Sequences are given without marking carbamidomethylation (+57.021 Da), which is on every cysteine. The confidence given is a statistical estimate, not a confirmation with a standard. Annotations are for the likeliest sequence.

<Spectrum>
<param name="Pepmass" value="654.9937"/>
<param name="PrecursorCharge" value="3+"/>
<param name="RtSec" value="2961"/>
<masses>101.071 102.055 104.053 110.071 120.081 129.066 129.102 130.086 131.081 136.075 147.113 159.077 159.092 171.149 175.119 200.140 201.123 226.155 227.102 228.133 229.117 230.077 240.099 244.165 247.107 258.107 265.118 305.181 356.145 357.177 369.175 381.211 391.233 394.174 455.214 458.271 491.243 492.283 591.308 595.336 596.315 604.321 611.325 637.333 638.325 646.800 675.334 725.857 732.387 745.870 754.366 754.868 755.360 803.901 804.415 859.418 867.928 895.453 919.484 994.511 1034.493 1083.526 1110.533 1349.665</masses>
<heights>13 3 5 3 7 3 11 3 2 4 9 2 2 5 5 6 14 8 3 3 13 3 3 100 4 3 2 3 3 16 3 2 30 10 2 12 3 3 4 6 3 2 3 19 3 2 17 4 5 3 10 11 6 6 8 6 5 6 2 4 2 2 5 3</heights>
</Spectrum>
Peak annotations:
* 175.119 = y1
* 458.271 = y4
* 595.336 = y5
* 732.387 = y6
* 895.453 = y7
* 994.511 = y8
* 1349.665 = y11
* 675.334 = y11²⁺
* 725.857 = y12²⁺
* 754.366 = y13²⁺
* 803.901 = y14²⁺
* 867.928 = y15²⁺
* 229.117 = b2
* 357.177 = b3
* 859.418 = y15-NH3²⁺
* 201.123 = a2
* 356.145 = int(PEE)
* 455.214 = int(PEEV)
* 101.071 = imm. Q
* 102.055 = imm. E
* 110.071 = imm. H
* 136.075 = imm. Y
* 754.868 = y13²⁺ iso1
Suggested sequence: VEQVGTPEEVYHHPVSR [very high]
Mass error: -0.1 ppm
Explained intensity: 36%
Precursor neutral mass: 1961.959 Da

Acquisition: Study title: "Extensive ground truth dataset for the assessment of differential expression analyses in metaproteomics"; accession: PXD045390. The protein sample was treated with trypsin for digestion. Peptides were fragmented with HCD and the spectra were recorded on Orbitrap Exploris 480.